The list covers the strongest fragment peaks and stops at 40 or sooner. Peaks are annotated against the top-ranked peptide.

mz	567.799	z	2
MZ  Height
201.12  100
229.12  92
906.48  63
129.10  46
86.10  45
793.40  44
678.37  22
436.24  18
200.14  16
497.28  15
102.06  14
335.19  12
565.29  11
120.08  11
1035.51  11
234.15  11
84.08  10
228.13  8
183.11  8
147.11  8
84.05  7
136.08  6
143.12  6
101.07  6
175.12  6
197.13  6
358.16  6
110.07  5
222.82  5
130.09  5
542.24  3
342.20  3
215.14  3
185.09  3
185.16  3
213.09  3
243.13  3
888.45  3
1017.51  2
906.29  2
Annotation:
- 147.11: y1
- 234.15: y2
- 335.19: y3
- 436.24: y4
- 565.29: y5
- 678.37: y6
- 793.40: y7
- 906.48: y8
- 1035.51: y9
- 229.12: b2
- 342.20: b3
- 129.10: y1-H2O
- 130.09: y1-NH3
- 888.45: y8-H2O
- 1017.51: y9-H2O
- 201.12: a2
- 215.14: int. EI-CO
- 243.13: int. EI
- 358.16: int. EID
- 84.05: immonium E-H2O
- 84.08: immonium K-NH3
- 86.10: immonium L/I
- 102.06: immonium E
Sequences that fit:
1. VEIDLETTSK | 99%
Chemical formula: C48H83N11O20
Theoretical neutral mass: 1133.5816 Da
Matched intensity: 82%
Cleavages seen: 9 of 9
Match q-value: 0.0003
Source protein: Leukotriene A(4) hydrolase (BJF96_g2708, A0A2J8CB68)
Neutral mass: 1133.583 Da

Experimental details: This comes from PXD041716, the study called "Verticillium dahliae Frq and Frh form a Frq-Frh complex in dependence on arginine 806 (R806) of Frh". Derived from Verticillium dahliae JR2. Sample conditions: strain: JR2; material: mycelium; medium: simulated xylem medium; time: 2 days; extract: GFP pull-down eluate. The digesting enzyme was trypsin. Acquired on Q Exactive HF. Charge deconvolution was applied to those fragments whose charge was readable.